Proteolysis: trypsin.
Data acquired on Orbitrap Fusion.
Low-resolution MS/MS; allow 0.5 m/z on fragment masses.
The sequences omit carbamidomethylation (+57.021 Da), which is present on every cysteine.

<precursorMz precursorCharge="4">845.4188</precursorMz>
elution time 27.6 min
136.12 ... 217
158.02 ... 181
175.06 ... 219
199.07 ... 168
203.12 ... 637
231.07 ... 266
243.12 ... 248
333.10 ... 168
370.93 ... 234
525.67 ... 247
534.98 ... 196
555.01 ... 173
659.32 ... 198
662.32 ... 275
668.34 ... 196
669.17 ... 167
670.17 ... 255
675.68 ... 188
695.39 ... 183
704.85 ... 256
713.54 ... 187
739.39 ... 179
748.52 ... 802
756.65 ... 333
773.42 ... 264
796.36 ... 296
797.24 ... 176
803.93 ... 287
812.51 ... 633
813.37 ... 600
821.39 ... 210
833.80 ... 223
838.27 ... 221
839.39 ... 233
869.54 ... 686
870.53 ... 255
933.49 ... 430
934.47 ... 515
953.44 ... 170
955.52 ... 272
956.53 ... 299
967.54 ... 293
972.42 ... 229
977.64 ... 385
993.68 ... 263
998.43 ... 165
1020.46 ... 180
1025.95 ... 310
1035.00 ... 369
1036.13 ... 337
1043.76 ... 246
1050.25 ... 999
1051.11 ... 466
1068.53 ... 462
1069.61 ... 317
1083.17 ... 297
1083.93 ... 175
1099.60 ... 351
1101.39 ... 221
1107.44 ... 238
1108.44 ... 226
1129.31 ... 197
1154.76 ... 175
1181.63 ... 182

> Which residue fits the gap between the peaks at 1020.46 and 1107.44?
That is a gap of 86.98, so it matches serine (S) (residue mass 87.03).

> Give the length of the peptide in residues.
The peptide has 31 residues.

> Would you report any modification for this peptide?
Modifications to report: none.

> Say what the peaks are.
1050.25 is y(29) 3+, 748.52 is y(14) 2+, 869.54 is y(16) 2+, 203.12 is a(2), 812.51 is b(15)-H2O 2+ or y(15) 2+, 1068.53 is b(10), 933.49 is y(8), 977.64 is y(18) 2+, 1035.00 is y(19) 2+, 1099.60 is y(20) 2+, 1069.61 is b(10) isotope, 796.36 is y(7), 955.52 is b(9), 231.07 is b(2), 993.68 is y(27) 3+, 1107.44 is y(10), 175.06 is y(1), 821.39 is b(15) 2+, 534.98 is b(10) 2+, 713.54 is b(13) 2+, 695.39 is y(6), 1181.63 is b(11), 158.02 is y(1)-NH3, 1020.46 is y(9), 797.24 is y(7) isotope, 333.10 is y(3)

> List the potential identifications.
1) MVGLLRPSTIIEDSELESSDVSSHTSFQSAR [very strong]

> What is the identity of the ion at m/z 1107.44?
Peak m/z 1107.44 -> y(10): the last 10 residues (SSHTSFQSAR), charge 1+.

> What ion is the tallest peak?
The ion at m/z 1050.25 is y(29) 3+, corresponding to the last 29 residues (GLLRPSTIIEDSELESSDVSSHTSFQSAR), charge 3+.